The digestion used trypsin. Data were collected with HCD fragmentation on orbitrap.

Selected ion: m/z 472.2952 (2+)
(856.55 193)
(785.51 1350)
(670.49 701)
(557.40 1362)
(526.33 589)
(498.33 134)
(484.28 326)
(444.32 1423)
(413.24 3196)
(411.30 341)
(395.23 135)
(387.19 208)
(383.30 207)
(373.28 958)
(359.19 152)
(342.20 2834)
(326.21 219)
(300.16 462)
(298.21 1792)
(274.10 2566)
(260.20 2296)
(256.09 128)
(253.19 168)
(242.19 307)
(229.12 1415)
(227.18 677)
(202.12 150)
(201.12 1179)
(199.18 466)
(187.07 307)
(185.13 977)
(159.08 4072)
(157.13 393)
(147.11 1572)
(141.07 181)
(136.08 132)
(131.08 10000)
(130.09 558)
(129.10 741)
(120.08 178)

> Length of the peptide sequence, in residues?
9 residues in total.

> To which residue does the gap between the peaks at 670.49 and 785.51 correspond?
Difference 115.02, in line with aspartate (D) (residue mass 115.03).

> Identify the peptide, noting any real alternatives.
  SADLLAILK: 0.99

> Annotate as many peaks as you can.
147.11 (y(1)) | 260.20 (y(2)) | 373.28 (y(3)) | 444.32 (y(4)) | 557.40 (y(5)) | 670.49 (y(6)) | 785.51 (y(7)) | 856.55 (y(8)) | 159.08 (b(2)) | 274.10 (b(3)) | 387.19 (b(4)) | 129.10 (y(1)-H2O) | 130.09 (y(1)-NH3) | 242.19 (y(2)-H2O) | 141.07 (b(2)-H2O) | 256.09 (b(3)-H2O) | 131.08 (a(2)) | 359.19 (a(4)) | 157.13 (int LA-CO) | 185.13 (int LA) | 187.07 (int AD) | 199.18 (int LL-CO) | 201.12 (int DL-CO) | 227.18 (int LL) | 229.12 (int DL) | 298.21 (int LLA) | 300.16 (int ADL) | 342.20 (int DLL) | 411.30 (int LLAI) | 413.24 (int ADLL)

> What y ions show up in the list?
y1, y2, y3, y4, y5, y6, y7 and y8.